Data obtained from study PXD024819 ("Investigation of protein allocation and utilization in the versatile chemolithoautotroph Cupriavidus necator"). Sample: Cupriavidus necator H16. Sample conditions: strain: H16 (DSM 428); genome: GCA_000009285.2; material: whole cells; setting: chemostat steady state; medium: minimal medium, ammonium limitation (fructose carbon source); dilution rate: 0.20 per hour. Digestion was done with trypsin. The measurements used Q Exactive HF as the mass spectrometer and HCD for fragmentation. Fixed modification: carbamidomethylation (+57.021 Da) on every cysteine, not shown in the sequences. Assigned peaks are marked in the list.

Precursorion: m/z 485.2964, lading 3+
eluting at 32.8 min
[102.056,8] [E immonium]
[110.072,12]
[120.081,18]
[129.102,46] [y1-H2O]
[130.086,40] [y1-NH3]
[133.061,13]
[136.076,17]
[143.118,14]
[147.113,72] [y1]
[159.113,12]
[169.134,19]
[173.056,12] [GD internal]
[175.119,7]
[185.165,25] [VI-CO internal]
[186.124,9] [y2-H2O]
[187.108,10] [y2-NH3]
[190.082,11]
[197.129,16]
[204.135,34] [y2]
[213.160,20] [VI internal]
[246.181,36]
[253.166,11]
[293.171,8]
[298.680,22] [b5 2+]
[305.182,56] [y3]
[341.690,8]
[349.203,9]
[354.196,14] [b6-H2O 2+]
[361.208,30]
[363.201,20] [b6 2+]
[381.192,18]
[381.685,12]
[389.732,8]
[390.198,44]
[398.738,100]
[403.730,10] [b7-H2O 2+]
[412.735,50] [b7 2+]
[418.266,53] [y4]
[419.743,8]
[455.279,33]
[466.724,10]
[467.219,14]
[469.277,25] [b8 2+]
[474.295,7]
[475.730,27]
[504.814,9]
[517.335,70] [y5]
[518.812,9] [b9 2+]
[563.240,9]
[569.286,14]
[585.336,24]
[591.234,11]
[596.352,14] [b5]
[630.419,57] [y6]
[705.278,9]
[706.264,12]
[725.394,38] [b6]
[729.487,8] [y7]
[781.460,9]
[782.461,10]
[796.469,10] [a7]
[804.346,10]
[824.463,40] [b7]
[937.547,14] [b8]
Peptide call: (+26)-IRKGDEVIVLTGK (about even, 45%); something else (about even, 55%)